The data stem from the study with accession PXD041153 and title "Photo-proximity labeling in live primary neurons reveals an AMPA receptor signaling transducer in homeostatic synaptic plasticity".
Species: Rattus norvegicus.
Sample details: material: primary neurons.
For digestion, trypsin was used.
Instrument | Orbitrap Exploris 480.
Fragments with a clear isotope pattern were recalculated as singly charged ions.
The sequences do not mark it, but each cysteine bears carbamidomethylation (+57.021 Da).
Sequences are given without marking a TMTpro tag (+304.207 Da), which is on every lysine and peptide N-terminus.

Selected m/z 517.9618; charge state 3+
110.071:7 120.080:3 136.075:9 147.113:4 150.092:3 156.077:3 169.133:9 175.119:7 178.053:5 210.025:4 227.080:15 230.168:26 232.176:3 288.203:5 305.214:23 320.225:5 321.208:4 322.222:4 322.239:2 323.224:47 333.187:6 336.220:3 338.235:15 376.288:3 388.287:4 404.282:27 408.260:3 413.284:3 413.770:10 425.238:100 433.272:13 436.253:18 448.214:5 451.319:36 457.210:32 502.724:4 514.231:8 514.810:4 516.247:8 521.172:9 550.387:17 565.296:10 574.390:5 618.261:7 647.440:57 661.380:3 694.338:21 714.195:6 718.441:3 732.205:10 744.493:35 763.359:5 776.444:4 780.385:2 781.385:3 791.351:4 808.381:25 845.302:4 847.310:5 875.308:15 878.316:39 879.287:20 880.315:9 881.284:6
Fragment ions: 451.319: y1; 550.387: y2; 647.440: y3; 744.493: y4; 436.253: b1; 565.296: b2; 694.338: b3; 808.381: b4; 791.351: b4-NH3; 408.260: a1; 780.385: a4; 305.214: whole tag
Match: MEENPPVK
Certainty: high, 99%
Elemental formula: C56[13C]14H116N12[15N]4O20S
Explained intensity: 31%
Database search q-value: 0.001
From protein: Versican core protein (Fragments) (Vcan, Q9ERB4)
Position in protein: 26-33
Observed mass: 1550.864 Da
Stretches of unproven order: none